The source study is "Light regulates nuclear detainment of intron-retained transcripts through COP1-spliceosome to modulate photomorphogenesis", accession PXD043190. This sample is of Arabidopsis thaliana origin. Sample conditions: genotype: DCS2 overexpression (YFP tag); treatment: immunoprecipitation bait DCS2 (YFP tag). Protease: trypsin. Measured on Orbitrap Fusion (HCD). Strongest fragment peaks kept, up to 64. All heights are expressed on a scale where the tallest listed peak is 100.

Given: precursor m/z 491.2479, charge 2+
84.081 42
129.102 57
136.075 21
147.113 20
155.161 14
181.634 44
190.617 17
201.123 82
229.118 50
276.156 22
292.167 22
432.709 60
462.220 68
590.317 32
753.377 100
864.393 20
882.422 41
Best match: VEYKGEEK
Assignment confidence: secure
Modifications: none
Calculated monoisotopic mass: 980.4815 Da
Backbone bonds with an ion: 6 of 7
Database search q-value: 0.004
Termini: one end was not made by the enzyme
Residues whose order the peaks leave open: G5-E6
Annotated peaks:
ion	m/z
y6	753.38
a2	201.12
y4	462.22
y7-H2O 2+	432.71
y1-H2O	129.10
b2	229.12
immonium K-NH3	84.08
y7	882.42
y5	590.32
int(YK)	292.17
y2	276.16
immonium Y	136.08
y1	147.11